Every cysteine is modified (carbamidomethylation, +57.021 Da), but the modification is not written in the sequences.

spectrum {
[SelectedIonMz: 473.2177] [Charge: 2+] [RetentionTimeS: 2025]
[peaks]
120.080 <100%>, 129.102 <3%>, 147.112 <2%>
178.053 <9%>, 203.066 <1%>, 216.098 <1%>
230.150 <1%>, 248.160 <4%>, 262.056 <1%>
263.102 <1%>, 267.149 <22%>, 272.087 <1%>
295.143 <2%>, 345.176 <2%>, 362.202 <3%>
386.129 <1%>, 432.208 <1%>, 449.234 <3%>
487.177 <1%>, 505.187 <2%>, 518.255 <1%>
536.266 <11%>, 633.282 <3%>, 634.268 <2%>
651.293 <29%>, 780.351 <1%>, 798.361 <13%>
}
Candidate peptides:
1. FFDSSNTK	99%
Modifications: none | Calculated monoisotopic mass: 944.4240 Da | Backbone bonds with an ion: 7 of 7 | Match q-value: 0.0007 | Stretches of unproven order: none
Explained peaks:
- immonium F, 120.08
- y6, 651.29
- a2, 267.15
- y7, 798.36
- y5, 536.27
- y2, 248.16
- y6-H2O, 633.28
- y4, 449.23
- y1-H2O, 129.10
- y3, 362.20
- y6-NH3, 634.27
- y1, 147.11
- b2, 295.14
- y3-NH3, 345.18
- y7-H2O, 780.35
- int FD, 263.10
- int NT, 216.10
- y2-H2O, 230.15
- int DS, 203.07
- y5-H2O, 518.26
- y4-NH3, 432.21

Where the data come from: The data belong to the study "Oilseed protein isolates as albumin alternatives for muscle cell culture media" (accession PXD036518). Recorded for this sample: organism: Brassica napus; material: rapeseed protein isolate; extract: alkaline extraction, acid precipitation, soluble at pH 7.2, ultrafiltration 3 kDa. The protein sample was treated with trypsin for digestion. Acquired on Orbitrap Exploris 480 with HCD.